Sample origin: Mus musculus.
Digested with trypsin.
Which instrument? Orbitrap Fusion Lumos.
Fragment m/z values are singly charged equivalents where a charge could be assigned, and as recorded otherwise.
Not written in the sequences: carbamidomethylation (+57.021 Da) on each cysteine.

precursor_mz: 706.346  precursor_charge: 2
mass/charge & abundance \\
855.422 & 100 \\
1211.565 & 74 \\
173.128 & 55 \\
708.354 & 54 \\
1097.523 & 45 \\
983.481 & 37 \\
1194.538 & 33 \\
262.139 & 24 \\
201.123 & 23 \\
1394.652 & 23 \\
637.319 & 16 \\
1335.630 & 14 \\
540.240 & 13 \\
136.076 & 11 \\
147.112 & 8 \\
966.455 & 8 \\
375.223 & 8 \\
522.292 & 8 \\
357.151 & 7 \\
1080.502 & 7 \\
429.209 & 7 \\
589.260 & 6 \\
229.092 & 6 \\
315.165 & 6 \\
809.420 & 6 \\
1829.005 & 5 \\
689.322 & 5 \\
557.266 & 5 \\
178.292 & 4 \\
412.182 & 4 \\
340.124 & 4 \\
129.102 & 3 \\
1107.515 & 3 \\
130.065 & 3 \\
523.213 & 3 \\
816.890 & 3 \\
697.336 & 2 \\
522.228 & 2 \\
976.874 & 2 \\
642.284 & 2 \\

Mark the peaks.
| m/z | ion |
|---|---|
| 129.102 | y1-H2O |
| 147.112 | y1 |
| 173.128 | a2 |
| 201.123 | b2 |
| 229.092 | internal NN |
| 262.139 | y2 |
| 315.165 | b3 |
| 357.151 | internal NNQ |
| 375.223 | y3 |
| 412.182 | b4-NH3 |
| 429.209 | b4 |
| 522.292 | y4 |
| 540.240 | b5-NH3 |
| 557.266 | b5 |
| 637.319 | y5 |
| 697.336 | precursor-H2O 2+ |
| 708.354 | y6 |
| 855.422 | y7 |
| 966.455 | y8-NH3 |
| 983.481 | y8 |
| 1080.502 | y9-NH3 |
| 1097.523 | y9 |
| 1194.538 | y10-NH3 |
| 1211.565 | y10 |

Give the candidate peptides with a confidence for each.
{"SLNNQFAS(+27.99)FIDK": "90%"}

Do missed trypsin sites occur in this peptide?
No missed cleavages.

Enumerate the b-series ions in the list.
b2, b3, b4 and b5.